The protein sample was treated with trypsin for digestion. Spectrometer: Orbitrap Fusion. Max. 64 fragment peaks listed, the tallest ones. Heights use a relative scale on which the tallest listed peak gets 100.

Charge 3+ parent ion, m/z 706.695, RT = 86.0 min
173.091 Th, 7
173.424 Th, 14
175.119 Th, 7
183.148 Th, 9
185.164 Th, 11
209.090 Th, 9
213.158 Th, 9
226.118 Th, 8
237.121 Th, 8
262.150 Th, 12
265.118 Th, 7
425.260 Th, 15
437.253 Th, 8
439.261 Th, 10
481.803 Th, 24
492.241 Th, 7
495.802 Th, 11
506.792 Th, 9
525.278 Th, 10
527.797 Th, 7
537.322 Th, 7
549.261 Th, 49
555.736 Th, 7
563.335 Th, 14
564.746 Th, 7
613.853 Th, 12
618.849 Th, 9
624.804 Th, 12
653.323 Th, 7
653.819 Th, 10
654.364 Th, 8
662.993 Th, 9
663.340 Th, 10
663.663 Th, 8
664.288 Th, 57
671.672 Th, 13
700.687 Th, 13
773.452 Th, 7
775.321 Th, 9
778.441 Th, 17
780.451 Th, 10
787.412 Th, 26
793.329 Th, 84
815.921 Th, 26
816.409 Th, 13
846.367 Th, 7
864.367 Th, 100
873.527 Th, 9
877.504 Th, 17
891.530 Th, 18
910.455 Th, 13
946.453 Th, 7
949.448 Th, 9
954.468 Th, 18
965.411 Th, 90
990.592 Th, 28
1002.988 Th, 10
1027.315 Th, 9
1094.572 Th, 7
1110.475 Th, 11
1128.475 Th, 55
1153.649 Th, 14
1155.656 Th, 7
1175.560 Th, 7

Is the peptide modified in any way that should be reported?
No, nothing to report.

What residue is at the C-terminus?
Arginine, i.e. R.

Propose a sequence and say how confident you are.
IPGPGKVELVYTAEDGTESR
Estimated probability: 99%

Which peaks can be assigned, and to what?
175.119 -> y1 +R | 262.150 -> y2 +S | 492.241 -> y4 +TE | 549.261 -> y5 +G | 664.288 -> y6 +D | 793.329 -> y7 +E | 864.367 -> y8 +A | 965.411 -> y9 +T | 1128.475 -> y10 +Y | 564.746 -> y10^2+ | 954.468 -> y18^2+ | 1002.988 -> y19^2+ +P | 778.441 -> b8 | 891.530 -> b9 +L | 990.592 -> b10 +V | 495.802 -> b10^2+ | 1153.649 -> b11 +Y | 775.321 -> y7-18 | 1110.475 -> y10-18 | 555.736 -> y10-18^2+ | 873.527 -> b9-18 | 618.849 -> b12-18^2+ | 654.364 -> b13-18^2+ | 183.148 -> a2 | 700.687 -> p-18^3+ | 173.091 -> internal TA | 185.164 -> internal LV-28 | 213.158 -> internal LV | 237.121 -> internal YT-28 | 265.118 -> internal YT

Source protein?
Isocitrate dehydrogenase [NADP] (GPL26_19350, A0AA41K849, Enterocloster citroniae), residues 146 to 165 (not unique: other genes encoding it, 1).

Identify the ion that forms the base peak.
The signal at m/z 864.367 corresponds to y8, namely the last 8 residues (AEDGTESR), charge 1+.

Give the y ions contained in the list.
y1, y2, y4, y5, y6, y7, y8, y9, y10, y18 and y19.

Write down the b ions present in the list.
b8, b9, b10 and b11.